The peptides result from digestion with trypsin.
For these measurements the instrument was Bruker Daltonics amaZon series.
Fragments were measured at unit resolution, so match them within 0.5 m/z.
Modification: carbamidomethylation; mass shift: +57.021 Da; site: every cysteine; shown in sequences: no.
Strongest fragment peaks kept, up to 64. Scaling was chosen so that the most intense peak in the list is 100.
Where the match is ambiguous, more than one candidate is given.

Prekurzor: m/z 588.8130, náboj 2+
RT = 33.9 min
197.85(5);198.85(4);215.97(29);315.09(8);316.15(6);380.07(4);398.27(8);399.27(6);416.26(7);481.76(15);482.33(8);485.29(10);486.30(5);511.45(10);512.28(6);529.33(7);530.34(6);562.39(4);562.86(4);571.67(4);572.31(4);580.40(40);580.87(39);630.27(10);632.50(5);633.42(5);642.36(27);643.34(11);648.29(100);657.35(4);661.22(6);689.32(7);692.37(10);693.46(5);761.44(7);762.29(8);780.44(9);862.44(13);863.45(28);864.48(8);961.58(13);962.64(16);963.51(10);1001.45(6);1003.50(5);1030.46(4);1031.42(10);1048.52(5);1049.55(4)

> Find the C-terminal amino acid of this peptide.
Lysine, i.e. K.

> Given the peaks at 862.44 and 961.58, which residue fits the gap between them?
Taking the difference yields 99.14, in agreement with valine (V), residue mass 99.07.

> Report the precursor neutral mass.
1175.611 Da. Working: subtract the proton mass 1.00728 from the m/z, then multiply by 2.

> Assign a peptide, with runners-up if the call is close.
1. SQVTLYSGGHK (prob. 99%)

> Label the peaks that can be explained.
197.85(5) none;198.85(4) none;215.97(29) b2;315.09(8) b3;316.15(6) none;380.07(4) none;398.27(8) none;399.27(6) none;416.26(7) b4;481.76(15) none;482.33(8) none;485.29(10) y5;486.30(5) none;511.45(10) none;512.28(6) none;529.33(7) b5;530.34(6) none;562.39(4) none;562.86(4) none;571.67(4) none;572.31(4) none;580.40(40) none;580.87(39) none;630.27(10) y6-H2O;632.50(5) none;633.42(5) none;642.36(27) none;643.34(11) none;648.29(100) y6;657.35(4) none;661.22(6) none;689.32(7) none;692.37(10) b6;693.46(5) b6 M+1;761.44(7) none;762.29(8) b7-NH3;780.44(9) none;862.44(13) y8;863.45(28) none;864.48(8) none;961.58(13) y9;962.64(16) none;963.51(10) none;1001.45(6) none;1003.50(5) none;1030.46(4) b10;1031.42(10) none;1048.52(5) none;1049.55(4) none